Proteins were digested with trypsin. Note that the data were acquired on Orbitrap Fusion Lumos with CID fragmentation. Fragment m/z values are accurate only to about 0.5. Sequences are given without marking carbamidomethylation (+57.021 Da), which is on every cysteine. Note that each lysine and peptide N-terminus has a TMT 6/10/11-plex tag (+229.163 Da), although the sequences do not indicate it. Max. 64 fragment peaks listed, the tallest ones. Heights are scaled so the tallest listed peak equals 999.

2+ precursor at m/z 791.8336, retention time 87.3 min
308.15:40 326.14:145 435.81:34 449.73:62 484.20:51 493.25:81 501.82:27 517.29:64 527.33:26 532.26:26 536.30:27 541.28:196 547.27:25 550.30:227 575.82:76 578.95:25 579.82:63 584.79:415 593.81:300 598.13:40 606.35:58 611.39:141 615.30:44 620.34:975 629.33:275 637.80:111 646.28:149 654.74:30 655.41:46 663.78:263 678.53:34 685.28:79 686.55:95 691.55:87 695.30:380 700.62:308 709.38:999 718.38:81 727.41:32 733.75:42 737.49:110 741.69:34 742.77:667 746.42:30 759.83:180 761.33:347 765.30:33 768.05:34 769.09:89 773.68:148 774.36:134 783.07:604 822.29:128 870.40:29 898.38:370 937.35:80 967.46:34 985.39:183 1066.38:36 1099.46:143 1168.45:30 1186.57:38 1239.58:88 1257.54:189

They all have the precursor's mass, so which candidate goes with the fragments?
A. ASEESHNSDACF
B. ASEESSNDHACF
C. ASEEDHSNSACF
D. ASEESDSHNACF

C; ASEEDHSNSACF. Count the b and y ions that match: 15 for A, 12 for B, 21 for C and 13 for D.

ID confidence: 99%
Marked peaks: [(326.14, "y2"), (484.20, "y4"), (685.28, "y6"), (822.29, "y7"), (937.35, "y8"), (1066.38, "y9"), (517.29, "b3"), (646.28, "b4"), (761.33, "b5"), (898.38, "b6"), (985.39, "b7"), (493.25, "b7^2+"), (1099.46, "b8"), (550.30, "b8^2+"), (1186.57, "b9"), (593.81, "b9^2+"), (1257.54, "b10"), (709.38, "b11^2+"), (308.15, "y2-H2O"), (967.46, "b7-H2O"), (1168.45, "b9-H2O"), (1239.58, "b10-H2O"), (870.40, "a6"), (629.33, "b10^2+ or b4-NH3"), (783.07, "p-H2O^2+")]